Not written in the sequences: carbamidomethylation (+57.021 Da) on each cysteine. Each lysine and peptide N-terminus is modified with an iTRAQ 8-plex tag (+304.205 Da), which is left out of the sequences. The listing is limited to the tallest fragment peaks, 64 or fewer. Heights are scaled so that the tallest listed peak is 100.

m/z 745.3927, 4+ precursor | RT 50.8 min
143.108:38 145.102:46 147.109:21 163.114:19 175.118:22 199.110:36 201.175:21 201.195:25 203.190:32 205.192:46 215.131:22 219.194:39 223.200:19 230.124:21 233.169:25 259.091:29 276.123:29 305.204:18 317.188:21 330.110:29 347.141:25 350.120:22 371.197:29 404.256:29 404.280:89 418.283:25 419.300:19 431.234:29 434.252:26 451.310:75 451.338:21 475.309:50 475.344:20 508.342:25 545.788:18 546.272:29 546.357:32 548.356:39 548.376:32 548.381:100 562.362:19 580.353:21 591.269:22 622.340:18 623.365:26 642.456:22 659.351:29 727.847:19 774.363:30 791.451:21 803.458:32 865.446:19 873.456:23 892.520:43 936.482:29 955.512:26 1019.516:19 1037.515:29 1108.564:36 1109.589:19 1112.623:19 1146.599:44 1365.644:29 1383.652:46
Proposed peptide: VAM[Oxidation]QDATAQM[Oxidation]AMLQFISSGLPK [good, 85%]; anything else [speculative, 15%]
Modifications: oxidation on M3 and oxidation on M10; Calculated mass: 2977.5536 Da; Share of listed intensity explained: 26%; Protein: Aconitate hydratase, mitochondrial (ACO2, A0ABI8ADN6)
Fragment annotation: b1 404.280, y1 451.310, b2 475.309, b10 1383.652, b8 1108.564, y2 548.376, b10-H2O 1365.644, b6 936.482, b7 1037.515, int AM[Oxidation]Q 347.141, int M[Oxidation]AM 350.120, b5 865.446, b7-H2O 1019.516

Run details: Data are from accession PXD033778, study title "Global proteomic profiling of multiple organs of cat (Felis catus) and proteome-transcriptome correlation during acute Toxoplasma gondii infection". The sample is from Felis catus. Conditions of this sample: time: 7 days post-infection. Peptides were produced with trypsin as the protease. The peptides were measured on TripleTOF 5600.